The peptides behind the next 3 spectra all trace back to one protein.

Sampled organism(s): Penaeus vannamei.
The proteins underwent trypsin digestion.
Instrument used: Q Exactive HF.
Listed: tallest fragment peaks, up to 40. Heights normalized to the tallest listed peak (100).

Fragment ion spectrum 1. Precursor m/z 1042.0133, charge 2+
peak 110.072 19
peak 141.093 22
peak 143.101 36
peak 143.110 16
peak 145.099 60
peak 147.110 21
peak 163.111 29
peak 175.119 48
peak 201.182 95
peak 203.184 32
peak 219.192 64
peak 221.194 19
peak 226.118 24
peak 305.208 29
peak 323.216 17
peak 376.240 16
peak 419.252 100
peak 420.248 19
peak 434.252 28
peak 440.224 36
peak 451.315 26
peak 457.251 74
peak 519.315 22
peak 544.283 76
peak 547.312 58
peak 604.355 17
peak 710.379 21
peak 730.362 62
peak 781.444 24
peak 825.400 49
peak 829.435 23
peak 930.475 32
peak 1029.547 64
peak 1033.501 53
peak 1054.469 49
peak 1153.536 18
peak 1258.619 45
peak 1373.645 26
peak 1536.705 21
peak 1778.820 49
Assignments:
ion	m/z
y1 +R	175.12
y4 +PQG	457.25
y5 +S	544.28
y6 +W	730.36
y7 +V	829.44
y8 +T	930.48
y9 +V	1029.55
y11 +ND	1258.62
y12 +D	1373.65
y13 +Y	1536.71
b1 +(itraq8)-N	419.25
b2 +Q	547.31
b3 +Y	710.38
b4 +D	825.40
b6 +ND	1054.47
b7 +V	1153.54
y4-17	440.22
a2	519.32
precursor-17^2	1033.50
internal-PQ	226.12
Possible identities:
1) (itraq8)-NQYDNDVTVWSPQGR, probability 0.99

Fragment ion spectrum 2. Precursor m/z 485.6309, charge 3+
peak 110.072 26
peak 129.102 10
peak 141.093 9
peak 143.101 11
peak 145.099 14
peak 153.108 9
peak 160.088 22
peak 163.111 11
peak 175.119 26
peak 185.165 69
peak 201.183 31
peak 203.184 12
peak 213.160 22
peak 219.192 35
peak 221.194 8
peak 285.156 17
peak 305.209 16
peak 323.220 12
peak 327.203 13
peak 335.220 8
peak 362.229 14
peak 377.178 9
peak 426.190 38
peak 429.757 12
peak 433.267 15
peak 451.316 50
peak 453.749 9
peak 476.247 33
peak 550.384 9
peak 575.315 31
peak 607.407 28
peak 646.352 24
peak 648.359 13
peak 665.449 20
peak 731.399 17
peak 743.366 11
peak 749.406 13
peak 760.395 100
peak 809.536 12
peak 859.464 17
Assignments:
ion	m/z
y1 +K(itraq8)	451.32
y2 +V	550.38
y3 +G	607.41
b1 +(itraq8)-Q	433.27
b4 +GSA	648.36
b5 +T	749.41
b5-18	731.40
intact tag	305.21
Possible identities:
1) (itraq8)-QGSATVGVK(itraq8), probability 0.99

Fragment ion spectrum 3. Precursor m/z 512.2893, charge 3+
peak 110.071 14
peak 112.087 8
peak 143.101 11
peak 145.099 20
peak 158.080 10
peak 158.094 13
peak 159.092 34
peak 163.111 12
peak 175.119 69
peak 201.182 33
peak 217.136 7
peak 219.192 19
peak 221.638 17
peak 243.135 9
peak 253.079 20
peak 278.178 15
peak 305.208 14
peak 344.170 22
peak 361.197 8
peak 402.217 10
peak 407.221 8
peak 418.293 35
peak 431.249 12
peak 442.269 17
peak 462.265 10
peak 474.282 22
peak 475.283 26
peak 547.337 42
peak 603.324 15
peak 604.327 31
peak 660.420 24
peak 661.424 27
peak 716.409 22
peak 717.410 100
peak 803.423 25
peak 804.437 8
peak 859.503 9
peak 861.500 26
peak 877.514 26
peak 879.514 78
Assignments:
ion	m/z
y1 +R	175.12
y4 +SVT	462.27
b1 +(itraq8)-H	442.27
b1^2	221.64
b2^2 +L	278.18
b4^2 +EE	407.22
y1-17	158.09
Imm-H	110.07
Imm-R-17	112.09
intact tag	305.21
Possible identities:
1) (itraq8)-HLEEFLSVTR, probability 0.99

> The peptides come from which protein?
Proteasome subunit alpha type (C7M84_005463, A0A3R7MGN6).

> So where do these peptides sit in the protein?
NQYDNDVTVWSPQGR (4-18), QGSATVGVK (31-39), HLEEFLSVTR (175-184).

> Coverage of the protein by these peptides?
The peptides include 34 of the 284 residues of the protein (12%).